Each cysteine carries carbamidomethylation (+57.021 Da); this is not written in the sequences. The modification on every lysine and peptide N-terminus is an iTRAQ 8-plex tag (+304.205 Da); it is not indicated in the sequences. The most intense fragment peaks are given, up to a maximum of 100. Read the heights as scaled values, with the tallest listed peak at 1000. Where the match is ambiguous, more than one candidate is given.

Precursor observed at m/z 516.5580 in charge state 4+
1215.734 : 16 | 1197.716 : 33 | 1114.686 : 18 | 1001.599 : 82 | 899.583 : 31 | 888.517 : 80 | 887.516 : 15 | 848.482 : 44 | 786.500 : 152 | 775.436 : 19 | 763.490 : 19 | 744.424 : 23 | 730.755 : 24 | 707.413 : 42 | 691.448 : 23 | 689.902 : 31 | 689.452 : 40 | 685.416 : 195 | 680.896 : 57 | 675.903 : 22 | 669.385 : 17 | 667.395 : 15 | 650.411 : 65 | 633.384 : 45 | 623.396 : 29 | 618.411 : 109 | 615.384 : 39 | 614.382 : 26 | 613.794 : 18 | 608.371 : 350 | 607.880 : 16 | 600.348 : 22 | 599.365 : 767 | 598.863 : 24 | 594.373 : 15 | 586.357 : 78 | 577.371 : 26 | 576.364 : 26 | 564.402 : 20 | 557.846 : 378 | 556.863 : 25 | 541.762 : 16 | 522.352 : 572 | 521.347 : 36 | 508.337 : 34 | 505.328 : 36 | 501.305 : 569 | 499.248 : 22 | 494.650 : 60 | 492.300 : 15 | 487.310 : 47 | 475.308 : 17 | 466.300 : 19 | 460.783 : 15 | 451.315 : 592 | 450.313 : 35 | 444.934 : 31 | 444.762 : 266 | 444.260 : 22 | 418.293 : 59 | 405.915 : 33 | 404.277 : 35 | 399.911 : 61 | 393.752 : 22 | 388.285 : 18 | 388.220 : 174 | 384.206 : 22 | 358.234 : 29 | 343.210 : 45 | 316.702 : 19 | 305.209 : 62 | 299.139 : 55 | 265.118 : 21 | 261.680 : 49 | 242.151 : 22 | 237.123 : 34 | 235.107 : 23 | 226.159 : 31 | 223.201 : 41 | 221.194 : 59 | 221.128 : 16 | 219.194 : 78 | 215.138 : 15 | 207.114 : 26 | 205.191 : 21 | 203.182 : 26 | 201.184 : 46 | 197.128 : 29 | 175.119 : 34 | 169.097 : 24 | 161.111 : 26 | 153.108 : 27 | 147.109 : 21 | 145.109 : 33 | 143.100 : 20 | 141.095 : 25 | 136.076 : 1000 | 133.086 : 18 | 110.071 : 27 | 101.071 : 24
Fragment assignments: 451.315 = y1, 226.159 = y1²⁺, 522.352 = y2, 261.680 = y2²⁺, 685.416 = y3, 343.210 = y3²⁺, 848.482 = y4, 775.436 = b5, 388.220 = b5²⁺, 888.517 = b6, 444.762 = b6²⁺, 1001.599 = b7, 501.305 = b7²⁺, 1114.686 = b8, 557.846 = b8²⁺, 1215.734 = b9, 608.371 = b9²⁺, 689.902 = b10²⁺, 505.328 = y2-NH3, 492.300 = b7-H2O²⁺, 1197.716 = b9-H2O, 599.365 = b9-H2O²⁺, 680.896 = b10-H2O²⁺, 197.128 = internal LT-H2O, 207.114 = internal YA-CO, 215.138 = internal LT, 235.107 = internal YA, 237.123 = internal TY-CO, 265.118 = internal TY, 136.076 = imm Y, 305.209 = whole tag
Proposed peptide: RAGADIILTYYAK - very high, 99%
Modifications: only the fixed ones
Chemical formula: C81[13C]14H155N23[15N]2O25
Organism: Phaeodactylum tricornutum
Measured neutral mass: 2062.203 Da

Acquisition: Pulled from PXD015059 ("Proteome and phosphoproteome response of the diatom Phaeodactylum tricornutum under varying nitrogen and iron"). Sample origin: Phaeodactylum tricornutum. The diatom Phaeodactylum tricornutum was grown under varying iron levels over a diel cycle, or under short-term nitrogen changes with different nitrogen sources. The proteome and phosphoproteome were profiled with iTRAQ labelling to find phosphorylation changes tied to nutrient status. Sample details: material: cells. Proteolysis was carried out with trypsin. Mass spectrometer: LTQ Orbitrap Velos.